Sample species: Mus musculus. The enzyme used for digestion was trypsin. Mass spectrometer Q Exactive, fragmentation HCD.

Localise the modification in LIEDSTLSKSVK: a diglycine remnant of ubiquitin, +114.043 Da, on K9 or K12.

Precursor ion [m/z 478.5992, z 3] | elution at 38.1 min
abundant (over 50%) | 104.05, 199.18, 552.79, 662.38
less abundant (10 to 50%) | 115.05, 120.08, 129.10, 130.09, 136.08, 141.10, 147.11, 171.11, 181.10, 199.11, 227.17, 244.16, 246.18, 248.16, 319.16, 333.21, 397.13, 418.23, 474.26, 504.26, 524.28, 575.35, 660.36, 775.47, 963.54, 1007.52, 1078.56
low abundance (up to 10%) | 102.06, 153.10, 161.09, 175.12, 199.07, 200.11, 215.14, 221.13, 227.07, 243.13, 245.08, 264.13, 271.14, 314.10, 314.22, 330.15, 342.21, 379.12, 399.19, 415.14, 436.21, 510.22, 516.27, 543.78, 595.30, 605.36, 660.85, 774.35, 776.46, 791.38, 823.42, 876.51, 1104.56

A fit to y1 at 147.11, y2 at 246.18 and y3 at 333.21 is obtained with K9 and not with K12. LIEDSTLSK[GG]SVK, with K9 as the site.

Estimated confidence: 99%
Peak identities:
y1 147.11
y2 246.18
y3 333.21
y4 575.35
y5 662.38
y6 775.47
y7 876.51
y8 963.54
y9 1078.56
y11(2+) 660.85
b2 227.17
y1-18 129.10
y1-17 130.09
y10-18(2+) 595.30
a2 199.18
imm. E 102.06